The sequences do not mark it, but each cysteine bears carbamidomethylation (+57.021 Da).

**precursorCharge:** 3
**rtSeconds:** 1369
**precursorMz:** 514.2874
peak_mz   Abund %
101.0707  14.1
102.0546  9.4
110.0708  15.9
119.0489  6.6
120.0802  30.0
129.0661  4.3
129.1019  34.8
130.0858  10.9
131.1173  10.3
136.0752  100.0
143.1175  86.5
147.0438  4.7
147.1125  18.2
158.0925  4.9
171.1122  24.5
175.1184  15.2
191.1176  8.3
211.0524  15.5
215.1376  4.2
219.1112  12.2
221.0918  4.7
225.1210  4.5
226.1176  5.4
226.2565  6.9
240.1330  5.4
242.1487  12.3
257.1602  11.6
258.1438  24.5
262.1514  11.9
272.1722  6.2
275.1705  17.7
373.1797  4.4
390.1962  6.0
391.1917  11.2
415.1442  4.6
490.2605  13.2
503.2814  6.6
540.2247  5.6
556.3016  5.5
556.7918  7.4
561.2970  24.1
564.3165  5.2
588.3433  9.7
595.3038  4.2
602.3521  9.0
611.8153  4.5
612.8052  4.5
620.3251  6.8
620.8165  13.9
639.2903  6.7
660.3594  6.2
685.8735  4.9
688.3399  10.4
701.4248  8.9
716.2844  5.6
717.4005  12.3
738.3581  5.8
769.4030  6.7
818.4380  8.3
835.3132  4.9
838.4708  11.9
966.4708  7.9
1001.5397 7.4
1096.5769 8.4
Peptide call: GLLQQYHVVLDQK - 0.99
Order not fixed by the main ion series: G1-L2, L3-Q5
Explained peaks:
136.0752	imm(Y)
143.1175	a2
129.1019	y1-H2O
258.1438	y2-NH3
171.1122	b2
147.1125	y1
275.1705	y2
110.0708	imm(H)
101.0707	imm(Q)
620.8165	y10-NH3^2+
242.1487	int(LQ)
838.4708	y7
257.1602	y2-H2O
130.0858	y1-NH3
602.3521	y5
701.4248	y6
556.7918	y9-NH3^2+
1001.5397	y8
620.3251	y10-H2O^2+
503.2814	y4
390.1962	y3
556.3016	y9-H2O^2+
685.8735	y11^2+

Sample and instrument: Proteolytic enzyme: trypsin. Run on Orbitrap Exploris 480.